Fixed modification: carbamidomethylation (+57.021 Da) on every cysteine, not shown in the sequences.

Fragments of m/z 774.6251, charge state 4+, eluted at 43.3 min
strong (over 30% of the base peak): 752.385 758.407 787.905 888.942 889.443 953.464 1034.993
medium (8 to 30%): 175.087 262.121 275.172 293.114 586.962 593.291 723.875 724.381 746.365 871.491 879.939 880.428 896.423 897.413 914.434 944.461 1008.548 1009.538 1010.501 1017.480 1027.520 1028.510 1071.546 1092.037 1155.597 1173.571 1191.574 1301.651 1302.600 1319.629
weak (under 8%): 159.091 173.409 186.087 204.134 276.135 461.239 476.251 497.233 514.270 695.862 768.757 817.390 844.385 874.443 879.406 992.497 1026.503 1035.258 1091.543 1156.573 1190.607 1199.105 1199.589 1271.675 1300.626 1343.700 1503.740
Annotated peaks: y2 = 204.134, y3 = 275.172, y5 = 461.239, y8 = 758.407, y9 = 871.491, y10 = 1008.548, y14²⁺ = 723.875, y15²⁺ = 752.385, y16²⁺ = 787.905, y17²⁺ = 888.942, y18²⁺ = 953.464, y19²⁺ = 1034.993, y20²⁺ = 1091.543, b2 = 186.087, b11 = 914.434, b12 = 1027.520, b14 = 1319.629, y17-H2O²⁺ = 879.939, y17-NH3²⁺ = 880.428, y18-H2O²⁺ = 944.461, b6-NH3 = 497.233, b11-H2O = 896.423, b11-NH3 = 897.413, b12-NH3 = 1010.501, b14-NH3 = 1302.600, int YE = 293.114, immonium W = 159.091, y14²⁺ M+1 = 724.381, y17²⁺ M+1 = 889.443, y20²⁺ M+1 = 1092.037
Likeliest peptide: ANGSIANASGALYEW(ox)AGGYAFHLPTVADAGK
Posterior probability: 90%
Error: -2.3 ppm
Intensity explained: 71%
Bond coverage: 14 of 30
Taxon: Ferrimicrobium acidiphilum
Order not shown by the fragments: A1-N2, G3-A11, G18-F21, P24-V26, A27-D28, G30-K31

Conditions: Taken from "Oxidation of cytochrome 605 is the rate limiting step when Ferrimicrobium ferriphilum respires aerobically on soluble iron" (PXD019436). Species of origin: Ferrimicrobium acidiphilum DSM 19497. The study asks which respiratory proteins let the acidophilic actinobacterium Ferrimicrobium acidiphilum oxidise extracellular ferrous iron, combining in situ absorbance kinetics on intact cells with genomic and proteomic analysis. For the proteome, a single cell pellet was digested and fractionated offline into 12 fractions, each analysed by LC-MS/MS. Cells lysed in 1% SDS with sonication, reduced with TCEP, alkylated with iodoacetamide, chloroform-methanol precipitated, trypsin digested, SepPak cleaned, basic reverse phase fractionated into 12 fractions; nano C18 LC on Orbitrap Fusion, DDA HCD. Sample conditions: strain: DSM 19497; material: cells. The protein sample was treated with trypsin for digestion. The instrument in this experiment was Orbitrap Fusion; ions were fragmented by HCD.